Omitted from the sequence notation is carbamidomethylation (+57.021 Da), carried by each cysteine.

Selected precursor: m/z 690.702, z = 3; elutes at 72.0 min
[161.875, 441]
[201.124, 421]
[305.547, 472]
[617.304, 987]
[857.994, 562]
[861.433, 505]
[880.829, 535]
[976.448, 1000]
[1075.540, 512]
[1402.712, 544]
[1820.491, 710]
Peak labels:
ion	m/z
y5	617.304
y7 +MI	861.433
y8 +D	976.448
y9 +V	1075.540
y12 +IDV	1402.712
a2	201.124
ID: DIGGIIVIDVVDMIEAQNR, probability 90%
PTMs: none
Formula: C89H152N24O30S
Intensity explained: 59%
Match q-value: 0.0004
Source protein: Ribonuclease G (rng, A0A0D8FY37)
Measured neutral mass: 2069.084 Da
Order not shown by the fragments: D1-V7, I8-V10, M13-I14, E15-R19

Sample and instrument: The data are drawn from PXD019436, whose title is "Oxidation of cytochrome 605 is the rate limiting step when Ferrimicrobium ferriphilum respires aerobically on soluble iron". Derived from Ferrimicrobium acidiphilum DSM 19497. Sample details: strain: DSM 19497; material: cells. Protease used: trypsin. Recorded with HCD fragmentation (instrument: Orbitrap Fusion).